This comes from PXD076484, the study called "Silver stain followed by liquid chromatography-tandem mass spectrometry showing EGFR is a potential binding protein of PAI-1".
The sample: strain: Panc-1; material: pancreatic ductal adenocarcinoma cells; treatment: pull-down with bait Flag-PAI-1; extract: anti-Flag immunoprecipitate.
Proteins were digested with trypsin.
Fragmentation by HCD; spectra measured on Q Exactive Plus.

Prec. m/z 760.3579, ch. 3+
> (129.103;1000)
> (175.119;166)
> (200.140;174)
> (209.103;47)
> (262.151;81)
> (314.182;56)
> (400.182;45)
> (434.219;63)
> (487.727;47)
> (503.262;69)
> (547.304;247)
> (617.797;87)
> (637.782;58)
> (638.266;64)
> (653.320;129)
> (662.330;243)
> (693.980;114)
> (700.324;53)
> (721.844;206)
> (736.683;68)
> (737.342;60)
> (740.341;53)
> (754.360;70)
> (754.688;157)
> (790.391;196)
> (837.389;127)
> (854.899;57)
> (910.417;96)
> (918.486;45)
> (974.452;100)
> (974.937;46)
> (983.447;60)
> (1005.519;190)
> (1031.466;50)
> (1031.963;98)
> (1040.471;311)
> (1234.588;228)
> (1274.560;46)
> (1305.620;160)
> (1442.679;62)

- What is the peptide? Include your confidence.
  AKNEQEHHAGGDSQKDIMQR
Confidence in the match: 99%

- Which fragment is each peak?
  175.119 is y1; 200.140 is b2; 209.103 is y3-NH3^2; 314.182 is b3; 434.219 is y3; 487.727 is b8^2; 503.262 is y8^2; 547.304 is y4; 617.797 is y11^2; 637.782 is b12^2; 653.320 is y12^2; 662.330 is y5; 693.980 is y18^3; 700.324 is b6; 721.844 is y13^2; 736.683 is y19^3; 754.360 is p-H2O^3; 754.688 is p-NH3^3; 837.389 is b7; 854.899 is y15^2; 910.417 is y16-NH3^2; 918.486 is y7; 974.452 is b8; 974.937 is y17-NH3^2; 983.447 is y17^2; 1005.519 is y8; 1031.466 is y18-H2O^2; 1031.963 is y18-NH3^2; 1040.471 is y18^2; 1234.588 is y11; 1274.560 is b12; 1305.620 is y12; 1442.679 is y13